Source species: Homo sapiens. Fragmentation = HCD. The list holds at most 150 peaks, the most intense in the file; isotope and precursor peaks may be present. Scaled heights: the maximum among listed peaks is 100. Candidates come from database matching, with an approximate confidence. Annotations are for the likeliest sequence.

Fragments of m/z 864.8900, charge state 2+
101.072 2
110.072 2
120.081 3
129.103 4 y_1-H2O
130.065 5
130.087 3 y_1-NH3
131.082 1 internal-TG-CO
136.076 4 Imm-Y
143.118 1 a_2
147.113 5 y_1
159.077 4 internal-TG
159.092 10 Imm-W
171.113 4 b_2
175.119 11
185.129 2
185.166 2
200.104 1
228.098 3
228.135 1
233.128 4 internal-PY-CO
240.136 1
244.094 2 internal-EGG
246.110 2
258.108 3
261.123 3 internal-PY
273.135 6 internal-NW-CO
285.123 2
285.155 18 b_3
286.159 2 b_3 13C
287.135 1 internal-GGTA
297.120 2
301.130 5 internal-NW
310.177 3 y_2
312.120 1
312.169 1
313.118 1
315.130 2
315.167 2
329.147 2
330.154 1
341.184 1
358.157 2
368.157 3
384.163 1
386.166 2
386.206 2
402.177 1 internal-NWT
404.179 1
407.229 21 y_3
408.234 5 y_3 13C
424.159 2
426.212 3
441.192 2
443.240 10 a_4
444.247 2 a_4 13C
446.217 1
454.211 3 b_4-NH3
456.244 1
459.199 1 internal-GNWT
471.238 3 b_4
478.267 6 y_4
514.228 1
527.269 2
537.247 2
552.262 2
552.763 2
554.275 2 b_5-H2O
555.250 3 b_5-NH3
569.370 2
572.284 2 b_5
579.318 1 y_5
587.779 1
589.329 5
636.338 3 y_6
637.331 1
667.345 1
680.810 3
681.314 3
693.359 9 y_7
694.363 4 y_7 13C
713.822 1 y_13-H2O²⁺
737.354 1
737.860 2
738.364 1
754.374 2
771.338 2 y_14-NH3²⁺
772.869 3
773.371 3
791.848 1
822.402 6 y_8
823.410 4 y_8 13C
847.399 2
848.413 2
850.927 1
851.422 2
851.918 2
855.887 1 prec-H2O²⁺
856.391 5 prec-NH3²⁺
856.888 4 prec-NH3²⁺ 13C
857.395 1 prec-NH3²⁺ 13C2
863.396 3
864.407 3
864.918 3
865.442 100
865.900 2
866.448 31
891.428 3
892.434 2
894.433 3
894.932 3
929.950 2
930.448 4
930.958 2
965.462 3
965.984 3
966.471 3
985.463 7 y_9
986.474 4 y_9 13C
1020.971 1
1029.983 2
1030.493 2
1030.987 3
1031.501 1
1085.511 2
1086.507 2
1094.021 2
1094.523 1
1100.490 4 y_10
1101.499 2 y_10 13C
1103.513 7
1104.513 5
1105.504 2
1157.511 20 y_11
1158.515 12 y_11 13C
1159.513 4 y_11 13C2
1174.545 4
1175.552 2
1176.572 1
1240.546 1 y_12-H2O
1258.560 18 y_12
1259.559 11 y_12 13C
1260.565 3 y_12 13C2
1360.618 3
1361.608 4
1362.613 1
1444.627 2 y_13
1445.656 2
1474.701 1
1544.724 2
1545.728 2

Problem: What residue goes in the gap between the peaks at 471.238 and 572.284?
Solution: A gap of 101.046 fits threonine (T), residue mass 101.048.

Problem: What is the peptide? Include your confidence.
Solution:
1. IGNWTGDYEGGTAPYK (90%)

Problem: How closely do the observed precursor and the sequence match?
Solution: Computed m/z 864.8968, giving -7.9 ppm error.

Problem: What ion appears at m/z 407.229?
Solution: At m/z 407.229 the ion is y_3, which denotes the last 3 residues (PYK), charge 1+.

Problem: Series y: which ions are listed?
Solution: y1, y2, y3, y4, y5, y6, y7, y8, y9, y10, y11, y12 and y13.